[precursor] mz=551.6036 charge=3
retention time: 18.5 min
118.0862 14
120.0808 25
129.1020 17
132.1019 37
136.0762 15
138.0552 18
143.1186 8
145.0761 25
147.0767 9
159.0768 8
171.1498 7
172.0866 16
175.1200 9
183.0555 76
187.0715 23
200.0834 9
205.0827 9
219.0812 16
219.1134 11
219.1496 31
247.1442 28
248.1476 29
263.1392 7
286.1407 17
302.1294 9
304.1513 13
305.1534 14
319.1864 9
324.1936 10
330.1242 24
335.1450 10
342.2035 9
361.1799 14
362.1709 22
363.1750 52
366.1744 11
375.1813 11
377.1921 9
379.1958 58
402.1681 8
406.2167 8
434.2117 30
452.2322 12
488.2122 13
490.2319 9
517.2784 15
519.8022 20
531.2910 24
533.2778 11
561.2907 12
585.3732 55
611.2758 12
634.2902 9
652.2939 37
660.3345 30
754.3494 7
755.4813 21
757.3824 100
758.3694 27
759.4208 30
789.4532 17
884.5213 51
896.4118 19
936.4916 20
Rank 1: TGDKYSPFPEEINR (prob. 99%)
Modifications: none; Elemental formula: C73H109N19O25; Monoisotopic mass: 1651.7842 Da; Bonds covered: 7 of 13; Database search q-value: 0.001; Precursor neutral mass: 1651.789 Da; Order not fixed by the main ion series: T1-G2, D3-S6, E11-N13
Ions assigned:
- Imm-F, 120.0808
- Imm-Y, 136.0762
- b2, 159.0768
- y1, 175.1200
- b7-H2O^2, 366.1744
- b7^2, 375.1813
- y6^2, 379.1958
- y4, 531.2910
- b6-H2O, 634.2902
- b6, 652.2939
- y5, 660.3345
- y6, 757.3824
- b8, 896.4118

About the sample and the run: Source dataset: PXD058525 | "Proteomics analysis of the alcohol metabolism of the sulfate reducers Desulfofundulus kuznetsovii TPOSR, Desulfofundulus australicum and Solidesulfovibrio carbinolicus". Proteins were cut into peptides with trypsin. Instrument and fragmentation method: Orbitrap Exploris 480, HCD.